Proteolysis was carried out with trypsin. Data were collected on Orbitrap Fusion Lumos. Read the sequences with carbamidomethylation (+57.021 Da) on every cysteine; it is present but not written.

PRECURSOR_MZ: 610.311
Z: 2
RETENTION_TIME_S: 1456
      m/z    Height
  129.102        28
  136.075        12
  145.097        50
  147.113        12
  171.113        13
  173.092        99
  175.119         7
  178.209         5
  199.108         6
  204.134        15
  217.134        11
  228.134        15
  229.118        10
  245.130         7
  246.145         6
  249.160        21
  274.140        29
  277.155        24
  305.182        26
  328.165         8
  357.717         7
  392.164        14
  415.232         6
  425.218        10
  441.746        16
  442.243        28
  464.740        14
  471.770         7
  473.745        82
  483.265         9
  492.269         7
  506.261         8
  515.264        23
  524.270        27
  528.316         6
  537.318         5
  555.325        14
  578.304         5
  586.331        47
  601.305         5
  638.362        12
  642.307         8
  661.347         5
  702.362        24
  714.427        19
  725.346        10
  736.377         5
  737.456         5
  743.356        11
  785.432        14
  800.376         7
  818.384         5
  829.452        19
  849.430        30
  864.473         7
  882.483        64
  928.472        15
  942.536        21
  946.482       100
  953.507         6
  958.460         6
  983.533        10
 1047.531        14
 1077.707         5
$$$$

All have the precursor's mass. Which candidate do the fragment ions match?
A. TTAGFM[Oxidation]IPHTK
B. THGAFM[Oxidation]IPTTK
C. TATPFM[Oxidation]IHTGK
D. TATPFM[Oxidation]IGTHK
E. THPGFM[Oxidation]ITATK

Answer: C (TATPFM[Oxidation]IHTGK). Totals of matched b and y ions: 4 for A, 1 for B, 14 for C, 12 for D and 2 for E.

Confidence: confident, 99%
Identified fragments: 129.10 y1-H2O, 145.10 a2, 147.11 y1, 171.11 internal TP-CO, 173.09 b2, 199.11 internal TP, 204.13 y2, 217.13 internal PF-CO, 245.13 internal PF, 246.15 a3, 274.14 b3, 305.18 y3, 392.16 internal PFM[Oxidation], 425.22 y7^2, 441.75 y8-CH4SO^2, 442.24 y4, 464.74 y8-H2O^2, 473.75 y8^2, 492.27 y9-CH4SO^2, 515.26 y9-H2O^2, 524.27 y9^2, 537.32 y5-H2O, 555.33 y5, 601.31 precursor-H2O^2, 638.36 y6-CH4SO, 642.31 internal PFM[Oxidation]IH, 702.36 y6, 743.36 internal PFM[Oxidation]IHT, 785.43 y7-CH4SO, 849.43 y7, 882.48 y8-CH4SO, 928.47 y8-H2O, 946.48 y8, 983.53 y9-CH4SO, 1047.53 y9